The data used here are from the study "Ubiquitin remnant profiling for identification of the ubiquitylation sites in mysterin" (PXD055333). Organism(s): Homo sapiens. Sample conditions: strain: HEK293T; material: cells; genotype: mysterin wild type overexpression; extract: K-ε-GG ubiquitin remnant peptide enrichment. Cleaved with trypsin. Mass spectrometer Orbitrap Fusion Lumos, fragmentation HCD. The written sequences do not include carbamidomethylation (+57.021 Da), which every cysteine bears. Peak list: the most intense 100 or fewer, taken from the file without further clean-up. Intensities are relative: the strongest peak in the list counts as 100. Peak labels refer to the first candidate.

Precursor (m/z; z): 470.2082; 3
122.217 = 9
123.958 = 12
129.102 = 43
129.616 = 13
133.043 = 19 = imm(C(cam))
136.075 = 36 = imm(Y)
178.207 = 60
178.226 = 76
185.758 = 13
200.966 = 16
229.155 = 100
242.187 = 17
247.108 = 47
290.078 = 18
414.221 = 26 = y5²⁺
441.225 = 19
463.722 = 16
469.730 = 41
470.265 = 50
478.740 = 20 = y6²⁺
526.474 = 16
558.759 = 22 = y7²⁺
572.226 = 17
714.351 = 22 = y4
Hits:
1. EYCELCK(gg)HR (firm)
Modified residues: a diglycine remnant of ubiquitin on K7
Calculated mass: 1407.6024 Da
Mass error: +0.3 ppm
Share of listed intensity explained: 20%
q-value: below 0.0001
Protein's organism: Homo sapiens
Residues whose order the peaks leave open: E1-Y2, C6-R9